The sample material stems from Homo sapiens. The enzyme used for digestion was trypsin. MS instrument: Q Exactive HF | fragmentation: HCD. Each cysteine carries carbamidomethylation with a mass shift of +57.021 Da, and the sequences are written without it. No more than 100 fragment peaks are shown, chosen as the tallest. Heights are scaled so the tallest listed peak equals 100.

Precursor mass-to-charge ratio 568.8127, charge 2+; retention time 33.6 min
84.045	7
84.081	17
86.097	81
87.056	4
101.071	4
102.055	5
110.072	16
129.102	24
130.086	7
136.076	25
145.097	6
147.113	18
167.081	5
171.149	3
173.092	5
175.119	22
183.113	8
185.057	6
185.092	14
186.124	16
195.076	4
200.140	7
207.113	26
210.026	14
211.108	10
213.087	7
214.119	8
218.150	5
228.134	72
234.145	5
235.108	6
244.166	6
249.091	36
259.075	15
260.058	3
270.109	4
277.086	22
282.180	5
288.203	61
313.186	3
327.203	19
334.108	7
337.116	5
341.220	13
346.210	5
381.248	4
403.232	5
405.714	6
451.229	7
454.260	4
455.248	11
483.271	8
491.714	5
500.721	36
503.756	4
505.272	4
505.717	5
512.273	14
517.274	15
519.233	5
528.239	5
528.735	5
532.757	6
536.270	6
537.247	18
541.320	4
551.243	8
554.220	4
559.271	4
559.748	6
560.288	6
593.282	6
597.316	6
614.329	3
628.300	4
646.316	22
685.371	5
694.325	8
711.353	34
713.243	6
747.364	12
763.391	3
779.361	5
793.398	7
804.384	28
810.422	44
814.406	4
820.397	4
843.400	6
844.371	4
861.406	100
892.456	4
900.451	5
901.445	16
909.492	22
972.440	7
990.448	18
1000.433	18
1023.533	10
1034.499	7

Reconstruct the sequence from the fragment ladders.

The uncharged mass of the precursor at m/z 568.8127 (2+) is 1135.611 Da.

y-ion ladder, read starting at the C-terminus, from H2O plus a proton (19.018):
y1 147.113: +128.095 = K
y2 218.150: +71.037 = A
y3 346.210: +128.060 = Q
y4 483.271: +137.061 = H
y5 597.316: +114.045 = N
y6 711.353: +114.037 = N
y7 810.422: +99.069 = V
y8 909.492: +99.070 = V
y9 1023.533: +114.041 = N
The gap from the last y ion to the whole peptide (MH+) is 113.09, which corresponds to L/I

Starting from a proton (1.007), the b series reads from the N-terminus:
b2 228.134: +227.127 = tentatively A + R, or L/I + N, or Q + V, order unknown
b3 327.203: +99.069 = V

This spectrum was matched to INVVNNHQAK, which has a computed mass of 1135.610 Da. Note that the steps do not separate L from I.

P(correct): 99%
Marked peaks: 147.113 [y_1]; 218.150 [y_2]; 346.210 [y_3]; 483.271 [y_4]; 597.316 [y_5]; 711.353 [y_6]; 810.422 [y_7]; 405.714 [y_7 2+]; 909.492 [y_8]; 455.248 [y_8 2+]; 1023.533 [y_9]; 512.273 [y_9 2+]; 228.134 [b_2]; 327.203 [b_3]; 129.102 [y_1-H2O]; 130.086 [y_1-NH3]; 694.325 [y_6-NH3]; 793.398 [y_7-NH3]; 892.456 [y_8-NH3]; 503.756 [y_9-NH3 2+]; 211.108 [b_2-NH3]; 200.140 [a_2]; 313.186 [internal NVV]; 84.045 [immonium Q-NH3]; 84.081 [immonium K-NH3]; 86.097 [immonium L/I]; 87.056 [immonium N]; 101.071 [immonium Q]; 110.072 [immonium H]